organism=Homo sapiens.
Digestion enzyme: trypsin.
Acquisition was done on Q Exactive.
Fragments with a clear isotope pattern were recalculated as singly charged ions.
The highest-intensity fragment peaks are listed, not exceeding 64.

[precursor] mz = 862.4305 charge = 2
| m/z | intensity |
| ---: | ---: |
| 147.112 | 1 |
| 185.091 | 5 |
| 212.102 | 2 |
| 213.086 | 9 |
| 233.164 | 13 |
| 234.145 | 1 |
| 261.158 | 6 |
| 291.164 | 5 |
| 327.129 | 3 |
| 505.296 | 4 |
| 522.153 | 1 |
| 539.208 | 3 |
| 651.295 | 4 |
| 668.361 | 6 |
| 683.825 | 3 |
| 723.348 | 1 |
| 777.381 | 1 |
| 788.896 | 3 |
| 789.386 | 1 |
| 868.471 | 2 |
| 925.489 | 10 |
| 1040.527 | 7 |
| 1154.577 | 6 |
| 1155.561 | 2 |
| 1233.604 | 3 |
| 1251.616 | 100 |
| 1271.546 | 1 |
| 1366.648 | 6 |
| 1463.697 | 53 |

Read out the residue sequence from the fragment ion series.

Precursor (2+) at m/z 862.4305: neutral mass 1722.846 Da.

Stepping through the y ions from the C-terminus, beginning from water plus a proton (19.018):
y1 147.112: +128.094 = K
y2 234.145: +87.033 = S
y3 291.164: +57.019 = G
y5 505.296: +214.132 = tentatively L/I + T, order unknown
y6 668.361: +163.065 = Y
y8 868.471: +200.110 = tentatively L/I + S, or T + V, order unknown
y9 925.489: +57.018 = G
y10 1040.527: +115.038 = D
y11 1154.577: +114.050 = N
y12 1251.616: +97.039 = P
y13 1366.648: +115.032 = D
y14 1463.697: +97.049 = P
From the end of the y ladder to the whole peptide (MH+): 260.16 = tentatively F + L/I, order unknown

Putting the steps together: <gap 260.16>PDPNDG<gap 200.110>Y<gap 214.132>GSK. This is not a full sequence.

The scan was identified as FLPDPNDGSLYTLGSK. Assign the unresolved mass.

The gap of 260.16 is FL, calculated 260.152.
The gap of 200.110 is SL, calculated 200.116.
The gap of 214.132 is TL, calculated 214.132.
Whole peptide: calculated 1722.846 Da, measured 1722.846.

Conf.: 0.99
Annotated peaks: 147.112 y1 | 234.145 y2 | 291.164 y3 | 505.296 y5 | 668.361 y6 | 868.471 y8 | 925.489 y9 | 1040.527 y10 | 1154.577 y11 | 1251.616 y12 | 1366.648 y13 | 683.825 y13^2+ | 1463.697 y14 | 788.896 y15^2+ | 261.158 b2 | 1233.604 y12-18 | 723.348 y14-18^2+ | 233.164 a2 | 185.091 int(PD-28) | 212.102 int(PN) | 213.086 int(PD) | 327.129 int(DPN) | 539.208 int(PDPND)